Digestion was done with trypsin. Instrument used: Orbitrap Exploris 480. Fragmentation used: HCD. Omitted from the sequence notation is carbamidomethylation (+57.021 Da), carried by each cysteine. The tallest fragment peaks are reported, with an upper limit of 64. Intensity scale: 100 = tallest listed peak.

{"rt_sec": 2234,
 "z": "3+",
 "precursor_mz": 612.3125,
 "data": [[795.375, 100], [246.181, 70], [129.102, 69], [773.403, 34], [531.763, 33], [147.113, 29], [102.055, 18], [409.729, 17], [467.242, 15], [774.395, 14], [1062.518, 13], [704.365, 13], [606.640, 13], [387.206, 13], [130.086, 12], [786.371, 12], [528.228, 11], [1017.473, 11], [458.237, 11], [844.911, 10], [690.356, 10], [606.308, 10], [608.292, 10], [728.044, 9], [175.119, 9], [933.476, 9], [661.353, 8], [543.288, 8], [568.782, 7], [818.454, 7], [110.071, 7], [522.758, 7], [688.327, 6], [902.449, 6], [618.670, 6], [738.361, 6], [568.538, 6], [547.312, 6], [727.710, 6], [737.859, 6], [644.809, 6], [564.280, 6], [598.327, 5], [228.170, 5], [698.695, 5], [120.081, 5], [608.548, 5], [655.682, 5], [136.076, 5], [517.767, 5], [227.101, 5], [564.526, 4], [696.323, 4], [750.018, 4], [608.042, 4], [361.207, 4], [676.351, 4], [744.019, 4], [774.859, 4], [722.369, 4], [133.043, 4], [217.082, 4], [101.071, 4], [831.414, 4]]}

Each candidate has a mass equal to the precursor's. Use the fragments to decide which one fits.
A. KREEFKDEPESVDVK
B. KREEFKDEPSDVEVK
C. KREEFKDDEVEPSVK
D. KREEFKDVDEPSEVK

A fits best.

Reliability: 99%
Peak labels: 102.055 -> imm. E | 120.081 -> imm. F | 129.102 -> y1-H2O | 130.086 -> y1-NH3 | 147.113 -> y1 | 217.082 -> internal-ES | 227.101 -> internal-EP | 228.170 -> y2-H2O | 246.181 -> y2 | 361.207 -> y3 | 387.206 -> y7²⁺ | 409.729 -> b6²⁺ | 458.237 -> b7-H2O²⁺ | 467.242 -> b7²⁺ | 522.758 -> b8-H2O²⁺ | 528.228 -> internal-PESVD | 531.763 -> b8²⁺ | 543.288 -> b4 | 547.312 -> y5 | 564.280 -> y10-H2O²⁺ | 606.308 -> precursor-H2O³⁺ | 606.640 -> precursor-NH3³⁺ | 644.809 -> b10²⁺ | 676.351 -> y6 | 688.327 -> b11²⁺ | 690.356 -> b5 | 737.859 -> b12²⁺ | 738.361 -> b12²⁺ isotope | 773.403 -> y7 | 786.371 -> b13-H2O²⁺ | 795.375 -> b13²⁺ | 818.454 -> b6 | 844.911 -> b14²⁺ | 902.449 -> y8 | 933.476 -> b7 | 1017.473 -> y9 | 1062.518 -> b8